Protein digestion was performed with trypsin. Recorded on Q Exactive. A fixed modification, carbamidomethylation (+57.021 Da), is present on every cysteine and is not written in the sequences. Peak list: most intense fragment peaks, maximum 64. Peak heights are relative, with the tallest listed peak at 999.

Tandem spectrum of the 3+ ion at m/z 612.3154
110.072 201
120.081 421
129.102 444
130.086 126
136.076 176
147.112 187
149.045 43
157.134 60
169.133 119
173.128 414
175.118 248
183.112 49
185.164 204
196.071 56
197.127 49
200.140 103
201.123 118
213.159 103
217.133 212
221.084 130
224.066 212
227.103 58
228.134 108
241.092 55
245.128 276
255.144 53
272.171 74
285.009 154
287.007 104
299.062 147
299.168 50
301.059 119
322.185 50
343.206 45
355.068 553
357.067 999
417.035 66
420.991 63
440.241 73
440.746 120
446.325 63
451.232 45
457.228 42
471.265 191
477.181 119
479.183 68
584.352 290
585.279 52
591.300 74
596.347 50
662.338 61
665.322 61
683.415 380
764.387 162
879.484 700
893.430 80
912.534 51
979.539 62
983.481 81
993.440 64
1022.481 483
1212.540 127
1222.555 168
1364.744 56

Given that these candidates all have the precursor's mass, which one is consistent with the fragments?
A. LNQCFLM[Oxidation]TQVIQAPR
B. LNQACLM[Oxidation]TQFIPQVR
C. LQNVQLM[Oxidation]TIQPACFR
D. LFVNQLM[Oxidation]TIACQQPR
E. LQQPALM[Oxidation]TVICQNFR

Candidate A.

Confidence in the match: 99%
Labelled peaks: 175.118 -> y1, 272.171 -> y2, 343.206 -> y3, 471.265 -> y4, 584.352 -> y5, 683.415 -> y6, 912.534 -> y8, 228.134 -> b2, 255.144 -> y2-NH3, 200.140 -> a2, 120.081 -> imm. F